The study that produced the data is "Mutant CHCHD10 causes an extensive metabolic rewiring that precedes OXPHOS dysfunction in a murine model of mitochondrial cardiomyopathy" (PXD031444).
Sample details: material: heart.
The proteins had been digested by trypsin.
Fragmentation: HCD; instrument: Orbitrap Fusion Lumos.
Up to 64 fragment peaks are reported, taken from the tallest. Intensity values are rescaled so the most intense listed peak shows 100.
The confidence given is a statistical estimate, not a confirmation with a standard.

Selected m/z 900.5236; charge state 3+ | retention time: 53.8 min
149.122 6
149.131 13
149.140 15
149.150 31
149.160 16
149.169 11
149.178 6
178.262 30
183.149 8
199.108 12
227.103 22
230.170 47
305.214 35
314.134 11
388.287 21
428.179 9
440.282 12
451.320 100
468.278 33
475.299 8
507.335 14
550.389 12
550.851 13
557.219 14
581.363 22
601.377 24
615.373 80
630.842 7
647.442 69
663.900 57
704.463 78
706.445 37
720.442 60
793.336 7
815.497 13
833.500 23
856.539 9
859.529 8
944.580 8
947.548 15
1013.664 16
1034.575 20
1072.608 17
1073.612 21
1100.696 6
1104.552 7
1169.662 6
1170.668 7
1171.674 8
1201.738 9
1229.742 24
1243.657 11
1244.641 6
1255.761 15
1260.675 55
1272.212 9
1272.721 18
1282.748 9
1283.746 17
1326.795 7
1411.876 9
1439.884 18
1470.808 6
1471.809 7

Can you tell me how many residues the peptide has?
It contains 16 residues.

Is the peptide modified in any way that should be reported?
Yes, the peptide bears a TMTpro tag on the N-terminus, a TMTpro tag on K3 and a TMTpro tag on K16.

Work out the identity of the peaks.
{"int EP-CO": 199.108, "int EP": 227.103, "cleaved tag": 305.214, "int SEP": 314.134, "int PESN": 428.179, "a1": 440.282, "y1": 451.320, "b1": 468.278, "b3++": 507.335, "y2": 550.389, "b4++": 550.851, "int PESNE": 557.219, "b2": 581.363, "b5++": 615.373, "y9++": 630.842, "y3": 647.442, "b6++": 663.900, "y4": 704.463, "b7++": 720.442, "y5-H2O": 815.497, "y5": 833.500, "y6": 947.548, "b3": 1013.664, "y7": 1034.575, "b4": 1100.696, "a5": 1201.738, "b5": 1229.742, "y9-NH3": 1243.657, "y9": 1260.675, "b6": 1326.795, "a7": 1411.876, "b7": 1439.884, "y11": 1470.808, "y11 M+1": 1471.809}

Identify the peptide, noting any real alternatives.
  (+304.21)-YLK(+304.21)SEPIPESNEGPVK(+304.21)	0.99

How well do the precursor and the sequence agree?
The error is +4.7 ppm, given a calculated m/z of 900.5194.

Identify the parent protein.
Protein disulfide-isomerase A3 (Pdia3, P27773), residues 364 to 379.

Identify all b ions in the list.
b1, b2, b3, b4, b5, b6 and b7.